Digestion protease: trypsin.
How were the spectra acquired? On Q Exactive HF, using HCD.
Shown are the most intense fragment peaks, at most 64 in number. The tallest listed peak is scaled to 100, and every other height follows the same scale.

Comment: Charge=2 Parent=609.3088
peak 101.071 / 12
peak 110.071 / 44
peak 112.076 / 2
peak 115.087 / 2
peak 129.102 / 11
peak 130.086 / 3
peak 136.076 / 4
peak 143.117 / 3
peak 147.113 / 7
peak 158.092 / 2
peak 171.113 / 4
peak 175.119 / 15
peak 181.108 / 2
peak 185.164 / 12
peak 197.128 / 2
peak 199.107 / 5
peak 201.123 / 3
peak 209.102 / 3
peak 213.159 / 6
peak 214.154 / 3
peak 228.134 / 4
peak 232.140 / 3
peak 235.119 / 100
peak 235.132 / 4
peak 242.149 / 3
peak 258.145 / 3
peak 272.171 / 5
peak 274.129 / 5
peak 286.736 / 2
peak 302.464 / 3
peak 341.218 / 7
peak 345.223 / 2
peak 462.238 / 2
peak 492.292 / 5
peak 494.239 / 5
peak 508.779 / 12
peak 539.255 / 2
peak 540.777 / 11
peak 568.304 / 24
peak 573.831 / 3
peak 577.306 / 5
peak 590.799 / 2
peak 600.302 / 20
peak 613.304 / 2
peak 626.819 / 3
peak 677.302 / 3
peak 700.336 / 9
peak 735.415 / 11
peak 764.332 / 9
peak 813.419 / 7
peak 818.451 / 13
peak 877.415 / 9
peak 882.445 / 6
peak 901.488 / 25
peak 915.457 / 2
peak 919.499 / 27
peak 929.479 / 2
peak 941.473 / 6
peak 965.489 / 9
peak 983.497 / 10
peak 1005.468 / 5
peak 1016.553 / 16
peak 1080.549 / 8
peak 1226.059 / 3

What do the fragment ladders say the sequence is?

The precursor has m/z 609.3088 and charge 2+, which gives a neutral mass of 1216.603 Da.

Take water plus a proton (19.018) as the start and read the y series from the C-terminus:
y1 175.119: +156.101 = R
y2 232.140: +57.021 = G
y3 345.223: +113.083 = L/I
y4 492.292: +147.069 = F
y? 735.415: +243.123 = possibly D + K, or R + S
y? 882.445: +147.030 = M(+15.99)
y? 983.497: +101.052 = T
y? 1080.549: +97.052 = P
What is left from the last y ion to MH+: 137.06 = H

The steps fix HPTM[Oxidation][gap 243.123]FLGR, where a mass stands for residues that they leave open. L stands for leucine or isoleucine, which have the same mass.

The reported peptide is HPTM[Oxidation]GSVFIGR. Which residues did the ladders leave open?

243.123 Da is GSV, whose residues add up to 243.122.
The whole peptide comes to 1216.602 Da, against 1216.603 measured.

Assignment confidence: high, 99%
Ion assignments:
235.119  b2
110.071  immonium H
919.499  y9-CH4SO
600.302  precursor-H2O 2+
1016.553  y10-CH4SO
175.119  y1
818.451  y8-CH4SO
508.779  y10-CH4SO 2+
540.777  y10 2+
735.415  y7
983.497  y9
965.489  y9-H2O
1080.549  y10
882.445  y8
577.306  precursor-CH4SO 2+
199.107  int(PT)
492.292  y4
171.113  int(IG)
232.140  y2
143.117  int(IG-CO)
345.223  y3
158.092  y1-NH3